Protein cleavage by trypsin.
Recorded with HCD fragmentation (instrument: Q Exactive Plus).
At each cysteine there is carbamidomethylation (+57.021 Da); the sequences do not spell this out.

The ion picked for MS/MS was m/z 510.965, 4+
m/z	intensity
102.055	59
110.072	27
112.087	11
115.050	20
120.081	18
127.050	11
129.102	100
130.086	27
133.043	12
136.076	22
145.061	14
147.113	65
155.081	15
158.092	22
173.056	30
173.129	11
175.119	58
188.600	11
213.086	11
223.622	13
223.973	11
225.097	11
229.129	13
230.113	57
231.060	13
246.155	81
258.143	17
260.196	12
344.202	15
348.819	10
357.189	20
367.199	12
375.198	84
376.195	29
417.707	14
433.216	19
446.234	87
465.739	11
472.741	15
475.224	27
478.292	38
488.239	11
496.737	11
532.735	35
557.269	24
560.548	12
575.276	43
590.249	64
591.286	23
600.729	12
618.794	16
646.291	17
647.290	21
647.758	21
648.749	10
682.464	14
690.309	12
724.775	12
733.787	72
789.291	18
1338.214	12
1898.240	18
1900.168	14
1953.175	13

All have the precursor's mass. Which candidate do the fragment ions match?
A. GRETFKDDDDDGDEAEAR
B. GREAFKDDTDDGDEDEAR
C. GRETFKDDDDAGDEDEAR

Which one? A, GRETFKDDDDDGDEAEAR.

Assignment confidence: near certain, 99%
Labelled peaks: 175.119 is y(1) +R, 246.155 is y(2) +A, 375.198 is y(3) +E, 446.234 is y(4) +A, 223.622 is y(4)++, 575.276 is y(5) +E, 690.309 is y(6) +D, 591.286 is b(5), 417.707 is b(7)++ +KD, 475.224 is b(8)++ +D, 532.735 is b(9)++ +D, 590.249 is b(10)++ +D, 647.758 is b(11)++ +D, 733.787 is b(13)++ +GD, 158.092 is y(1)-NH3, 229.129 is y(2)-NH3, 357.189 is y(3)-H2O, 557.269 is y(5)-H2O, 724.775 is b(13)-H2O++, 789.291 is b(14)-H2O++, 145.061 is int DG-CO, 173.056 is int DG, 231.060 is int DD, 102.055 is imm. E, 112.087 is imm. R-NH3, 120.081 is imm. F